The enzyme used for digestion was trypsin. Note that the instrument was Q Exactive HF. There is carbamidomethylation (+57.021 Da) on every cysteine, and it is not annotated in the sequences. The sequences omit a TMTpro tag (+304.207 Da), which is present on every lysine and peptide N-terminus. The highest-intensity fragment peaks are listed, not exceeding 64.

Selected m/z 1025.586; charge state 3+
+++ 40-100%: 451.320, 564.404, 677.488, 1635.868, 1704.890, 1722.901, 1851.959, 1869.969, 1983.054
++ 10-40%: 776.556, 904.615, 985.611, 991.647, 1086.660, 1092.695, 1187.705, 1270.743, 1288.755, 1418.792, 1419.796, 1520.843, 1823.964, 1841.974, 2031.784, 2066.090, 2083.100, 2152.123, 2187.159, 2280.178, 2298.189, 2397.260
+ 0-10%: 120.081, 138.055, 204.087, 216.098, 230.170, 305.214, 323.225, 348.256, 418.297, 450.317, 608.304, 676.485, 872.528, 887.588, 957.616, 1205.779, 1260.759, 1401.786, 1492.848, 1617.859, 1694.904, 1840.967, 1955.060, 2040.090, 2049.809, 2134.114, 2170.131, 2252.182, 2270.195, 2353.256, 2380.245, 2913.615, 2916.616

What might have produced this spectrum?
RGPTGVITTTMTDSFLTSQVLLK, almost certain, 99%

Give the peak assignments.
120.081  immonium F
216.098  int SQ
305.214  tag ion
451.320  y1
564.404  y2
677.488  y3
776.556  y4
872.528  b6
887.588  y5-NH3
904.615  y5
957.616  a7
985.611  b7
991.647  y6
1086.660  b8
1092.695  y7
1187.705  b9
1205.779  y8
1260.759  a10
1270.743  b10-H2O
1288.755  b10
1401.786  b11-H2O
1419.796  b11
1492.848  a12
1520.843  b12
1617.859  b13-H2O
1635.868  b13
1694.904  a14
1704.890  b14-H2O
1722.901  b14
1841.974  a15
1851.959  b15-H2O
1869.969  b15
1955.060  a16
1983.054  b16
2066.090  b17-H2O
2380.245  b20-H2O

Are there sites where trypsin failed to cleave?
The sequence shows 1: after R1.

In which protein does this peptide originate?
NADPH:adrenodoxin oxidoreductase, mitochondrial (Fdxr, P56522), residues 404 to 426.